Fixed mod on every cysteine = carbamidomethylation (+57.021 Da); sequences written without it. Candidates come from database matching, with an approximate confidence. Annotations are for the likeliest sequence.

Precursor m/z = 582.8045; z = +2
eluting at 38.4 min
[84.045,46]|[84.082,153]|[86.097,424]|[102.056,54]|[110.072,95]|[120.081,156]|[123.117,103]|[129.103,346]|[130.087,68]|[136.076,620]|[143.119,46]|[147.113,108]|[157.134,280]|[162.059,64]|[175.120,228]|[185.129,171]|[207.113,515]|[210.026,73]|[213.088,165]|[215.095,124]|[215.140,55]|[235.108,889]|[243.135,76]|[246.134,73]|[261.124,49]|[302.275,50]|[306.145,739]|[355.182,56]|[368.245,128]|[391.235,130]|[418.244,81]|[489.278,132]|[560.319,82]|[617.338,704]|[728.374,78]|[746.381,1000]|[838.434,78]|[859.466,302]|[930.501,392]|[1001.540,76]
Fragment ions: {"y(1)": 175.12, "y(4)": 418.24, "y(5)": 489.28, "y(6)": 560.32, "y(7)": 617.34, "y(8)": 746.38, "y(9)": 859.47, "y(10)": 930.50, "y(11)": 1001.54, "b(2)": 235.11, "b(3)": 306.15, "y(8)-H2O": 728.37, "a(2)": 207.11, "internal AI-CO": 157.13, "internal AI": 185.13, "internal IE-CO": 215.14, "internal IE": 243.14, "immonium E-H2O": 84.05, "immonium L/I": 86.10, "immonium E": 102.06, "immonium Y": 136.08}
Best match: YAAIEGAASGVR - 0.99
Modifications: none | Calculated monoisotopic mass: 1163.5935 Da | Precursor mass error: +0.8 ppm | Explained intensity: 77% | Bond coverage: 9 of 11 | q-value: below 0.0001 | Precursor neutral mass: 1163.594 Da

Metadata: Species sampled: Ectocarpus siliculosus. Conditions of this sample: strain: Ec32; material: histones from isolated nuclei; extract: acid-extracted histones, SDS-PAGE gel band, protease digest. The peptides come from proteins digested with trypsin. These are HCD spectra acquired on Q Exactive HF-X.